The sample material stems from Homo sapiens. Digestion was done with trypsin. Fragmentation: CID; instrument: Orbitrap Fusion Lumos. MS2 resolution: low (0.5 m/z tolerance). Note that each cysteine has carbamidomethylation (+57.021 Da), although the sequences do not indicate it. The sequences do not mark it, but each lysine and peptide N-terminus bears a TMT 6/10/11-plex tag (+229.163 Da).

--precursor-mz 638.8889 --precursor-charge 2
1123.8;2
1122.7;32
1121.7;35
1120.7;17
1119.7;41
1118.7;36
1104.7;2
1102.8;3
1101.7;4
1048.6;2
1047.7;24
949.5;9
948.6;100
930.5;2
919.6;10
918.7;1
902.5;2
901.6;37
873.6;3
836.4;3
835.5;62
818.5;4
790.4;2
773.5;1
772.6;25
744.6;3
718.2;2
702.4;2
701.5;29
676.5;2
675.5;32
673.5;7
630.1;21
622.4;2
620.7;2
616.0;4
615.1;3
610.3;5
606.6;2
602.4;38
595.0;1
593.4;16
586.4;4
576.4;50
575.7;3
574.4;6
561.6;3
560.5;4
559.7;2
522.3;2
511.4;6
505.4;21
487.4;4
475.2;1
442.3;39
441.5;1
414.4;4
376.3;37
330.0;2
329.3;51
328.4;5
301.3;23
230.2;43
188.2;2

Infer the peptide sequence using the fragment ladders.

A precursor at m/z 638.8889 with charge 2+ means a neutral mass of 1275.763 Da.

For the y series, read from the C-terminus and start from water plus a proton (19.018):
y1 376.3: +357.3 = K(+229.16)
y2 505.4: +129.1 = E
y3 576.4: +71.0 = A
y4 675.5: +99.1 = V
y5 835.5: +160.0 = C(+57.02)
y6 948.6: +113.1 = L/I
Going from the last y ion to the whole peptide (MH+): 328.2 = V with the terminal +229.16

The b-ion series, read from the N-terminus, with a start of 1.007 (one proton):
b1 329.3: +328.3 = V with the terminal +229.16
b2 442.3: +113.0 = L/I
b3 602.4: +160.1 = C(+57.02)
b4 701.5: +99.1 = V
b5 772.6: +71.1 = A
b6 901.6: +129.0 = E
Last b ion to MH+ minus water: 357.2 = K(+229.16)

Sequence matched: VLCVAEK (theoretical mass 1275.763 Da). The ladders do not distinguish L from I.

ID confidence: confident, 99%
Matched peaks: 376.3 y1, 505.4 y2, 576.4 y3, 675.5 y4, 835.5 y5, 948.6 y6, 329.3 b1, 442.3 b2, 602.4 b3, 701.5 b4, 772.6 b5, 901.6 b6, 487.4 y2-H2O, 818.5 y5-NH3, 301.3 a1, 414.4 a2, 574.4 a3, 673.5 a4, 744.6 a5, 873.6 a6, 630.1 prec-H2O++, 676.5 y4 13C, 702.4 b4 13C, 773.5 b5 13C, 836.4 y5 13C, 902.5 b6 13C, 949.5 y6 13C